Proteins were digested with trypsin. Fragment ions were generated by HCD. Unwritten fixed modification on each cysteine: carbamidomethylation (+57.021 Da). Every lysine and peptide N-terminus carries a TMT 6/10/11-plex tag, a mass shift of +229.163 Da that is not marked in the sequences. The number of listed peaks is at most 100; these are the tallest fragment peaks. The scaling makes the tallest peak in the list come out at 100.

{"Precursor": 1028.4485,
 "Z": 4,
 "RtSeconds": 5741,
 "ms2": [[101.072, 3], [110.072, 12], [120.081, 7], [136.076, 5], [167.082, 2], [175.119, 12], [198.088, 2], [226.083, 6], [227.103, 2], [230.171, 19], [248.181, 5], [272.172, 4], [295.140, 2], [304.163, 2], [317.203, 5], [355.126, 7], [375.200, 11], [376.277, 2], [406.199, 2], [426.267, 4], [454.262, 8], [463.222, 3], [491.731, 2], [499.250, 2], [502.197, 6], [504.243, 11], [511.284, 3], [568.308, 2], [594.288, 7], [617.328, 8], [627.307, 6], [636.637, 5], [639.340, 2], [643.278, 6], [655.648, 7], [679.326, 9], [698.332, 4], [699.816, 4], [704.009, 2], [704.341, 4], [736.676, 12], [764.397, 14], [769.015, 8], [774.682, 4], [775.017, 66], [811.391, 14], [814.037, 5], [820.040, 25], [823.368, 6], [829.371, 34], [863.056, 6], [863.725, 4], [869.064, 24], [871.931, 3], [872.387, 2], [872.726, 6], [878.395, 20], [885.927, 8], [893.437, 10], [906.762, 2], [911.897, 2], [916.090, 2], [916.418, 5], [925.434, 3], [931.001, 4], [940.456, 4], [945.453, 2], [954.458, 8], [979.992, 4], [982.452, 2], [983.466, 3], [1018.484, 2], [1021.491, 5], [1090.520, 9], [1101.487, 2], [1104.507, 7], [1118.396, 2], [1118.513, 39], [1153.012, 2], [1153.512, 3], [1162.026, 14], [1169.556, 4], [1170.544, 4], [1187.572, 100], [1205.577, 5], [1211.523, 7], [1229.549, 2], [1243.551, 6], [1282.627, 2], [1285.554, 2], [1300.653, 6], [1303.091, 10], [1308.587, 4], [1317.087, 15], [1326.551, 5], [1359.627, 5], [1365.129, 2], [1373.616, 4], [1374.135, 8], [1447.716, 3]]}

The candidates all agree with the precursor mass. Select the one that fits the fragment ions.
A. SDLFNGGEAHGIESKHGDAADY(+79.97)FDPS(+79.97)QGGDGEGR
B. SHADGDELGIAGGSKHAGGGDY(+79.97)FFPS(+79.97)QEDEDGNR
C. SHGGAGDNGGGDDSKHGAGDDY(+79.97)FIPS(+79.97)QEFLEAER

C, peptide SHGGAGDNGGGDDSKHGAGDDY(+79.97)FIPS(+79.97)QEFLEAER. Matched b and y ions by option: 2 for A, 3 for B and 35 for C.

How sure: secure
Ions assigned: y10-H3PO4 = 1187.572; b21 3+ = 775.017; whole tag = 230.171; b7 = 811.391; b21 2+ = 1162.026; y6 = 764.397; y1 = 175.119; imm H = 110.072; b20 3+ = 736.676; y3 = 375.200; y4 = 504.243; y7 = 893.437; b18 3+ = 679.326; y9-H3PO4 = 1090.520; b15 2+ = 885.927; b2 = 454.262; b16 2+ = 954.458; y5 = 617.328; imm F = 120.081; b12 = 1211.523; b20 2+ = 1104.507; y10-H3PO4 2+ = 594.288; b17 3+ = 655.648; y10 2+ = 643.278; y11-H3PO4 = 1300.653; b13 = 1326.551; imm Y = 136.076; b1 = 317.203; y8 = 1021.491; b16 3+ = 636.637; y11 2+ = 699.816; b19 3+ = 698.332; a2 = 426.267; b8 = 925.434; y12-H3PO4 = 1447.716; imm Q = 101.072; b21-NH3 2+ = 1153.512; b3 = 511.284; b8 2+ = 463.222; y2 = 304.163; b9 2+ = 491.731; y10 = 1285.554; b16-H2O 2+ = 945.453; b21-H2O 2+ = 1153.012; b4 = 568.308; b5 = 639.340; b7 2+ = 406.199; b18 2+ = 1018.484; b9 = 982.452